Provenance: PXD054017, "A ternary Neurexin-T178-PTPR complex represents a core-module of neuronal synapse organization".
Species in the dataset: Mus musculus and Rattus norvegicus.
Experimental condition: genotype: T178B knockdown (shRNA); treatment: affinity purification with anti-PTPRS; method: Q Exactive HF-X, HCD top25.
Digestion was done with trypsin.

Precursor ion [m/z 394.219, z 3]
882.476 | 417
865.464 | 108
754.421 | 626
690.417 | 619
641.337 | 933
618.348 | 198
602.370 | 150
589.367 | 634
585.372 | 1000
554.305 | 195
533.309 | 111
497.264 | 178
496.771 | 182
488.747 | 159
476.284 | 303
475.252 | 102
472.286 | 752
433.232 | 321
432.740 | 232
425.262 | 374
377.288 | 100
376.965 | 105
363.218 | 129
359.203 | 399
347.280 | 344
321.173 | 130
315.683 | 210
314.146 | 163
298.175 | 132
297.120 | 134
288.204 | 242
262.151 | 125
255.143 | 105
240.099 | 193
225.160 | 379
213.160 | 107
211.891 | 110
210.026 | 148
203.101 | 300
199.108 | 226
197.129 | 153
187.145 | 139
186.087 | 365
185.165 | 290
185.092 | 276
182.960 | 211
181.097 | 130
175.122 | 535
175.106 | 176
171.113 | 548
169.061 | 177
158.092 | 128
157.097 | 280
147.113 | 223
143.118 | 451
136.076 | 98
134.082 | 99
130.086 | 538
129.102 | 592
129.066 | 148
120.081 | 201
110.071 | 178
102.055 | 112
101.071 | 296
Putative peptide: LGQQLSEHLR (99%)
Modifications: none | Calculated mass: 1179.6360 Da | Bond coverage: 8 of 9 | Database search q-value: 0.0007 | Protein: Phospholipid-transporting ATPase ABCA3 (Abca3, A0A0G2K1Q8) | Taxon: Rattus norvegicus | Residues the ladder does not order: L1-G2
Identified fragments: imm. Q at 101.071; imm. E at 102.055; imm. H at 110.071; a2 at 143.118; y1-NH3 at 158.092; b2 at 171.113; y1 at 175.122; y2 at 288.204; int. GQQ at 314.146; y5(2+) at 321.173; y3 at 425.262; y7-H2O(2+) at 432.740; y7-NH3(2+) at 433.232; y8-H2O(2+) at 496.771; y8-NH3(2+) at 497.264; y4 at 554.305; y5 at 641.337; y6 at 754.421; y7 at 882.476